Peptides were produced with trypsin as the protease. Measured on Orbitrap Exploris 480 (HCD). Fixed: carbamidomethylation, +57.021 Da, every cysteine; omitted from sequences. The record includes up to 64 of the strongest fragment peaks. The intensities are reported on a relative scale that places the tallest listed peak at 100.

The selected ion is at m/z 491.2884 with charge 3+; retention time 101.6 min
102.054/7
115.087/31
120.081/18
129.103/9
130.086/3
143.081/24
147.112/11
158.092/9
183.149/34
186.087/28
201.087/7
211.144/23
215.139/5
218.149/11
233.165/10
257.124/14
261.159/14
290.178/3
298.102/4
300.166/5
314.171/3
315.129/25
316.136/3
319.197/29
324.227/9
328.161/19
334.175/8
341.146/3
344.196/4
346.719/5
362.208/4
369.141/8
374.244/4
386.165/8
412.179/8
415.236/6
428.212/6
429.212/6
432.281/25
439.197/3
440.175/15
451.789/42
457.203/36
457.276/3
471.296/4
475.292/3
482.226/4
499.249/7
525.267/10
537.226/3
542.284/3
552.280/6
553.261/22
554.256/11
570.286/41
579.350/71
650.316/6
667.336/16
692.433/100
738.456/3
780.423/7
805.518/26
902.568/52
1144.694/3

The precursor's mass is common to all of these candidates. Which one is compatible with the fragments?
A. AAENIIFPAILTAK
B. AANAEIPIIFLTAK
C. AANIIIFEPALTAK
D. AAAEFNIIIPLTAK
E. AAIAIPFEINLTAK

Option B. The number of matched b and y ions is 7 for A, 19 for B, 6 for C, 5 for D and 5 for E.

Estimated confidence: very high
Peak labels:
mz,ion
147.112,y(1)+
218.149,y(2)+
319.197,y(3)+
432.281,y(4)+
579.350,y(5)+
290.178,y(5)++
692.433,y(6)+
346.719,y(6)++
805.518,y(7)+
902.568,y(8)+
451.789,y(8)++
1144.694,y(10)+
143.081,b(2)+
257.124,b(3)+
328.161,b(4)+
457.203,b(5)+
570.286,b(6)+
667.336,b(7)+
780.423,b(8)+
129.103,y(1)-H2O+
130.086,y(1)-NH3+
439.197,b(5)-H2O+
440.175,b(5)-NH3+
552.280,b(6)-H2O+
553.261,b(6)-NH3+
650.316,b(7)-NH3+
115.087,a(2)+
300.166,a(4)+
429.212,a(5)+
158.092,int. AN-CO
183.149,int. IP-CO
186.087,int. AN
201.087,int. AE
211.144,int. IP
215.139,int. LT
233.165,int. IF-CO
261.159,int. IF
314.171,int. AEI
315.129,int. NAE
324.227,int. IPI
344.196,int. FLT-H2O
362.208,int. FLT
374.244,int. IIF
386.165,int. ANAE
428.212,int. NAEI
471.296,int. PIIF
475.292,int. IFLT
102.054,immonium E
120.081,immonium F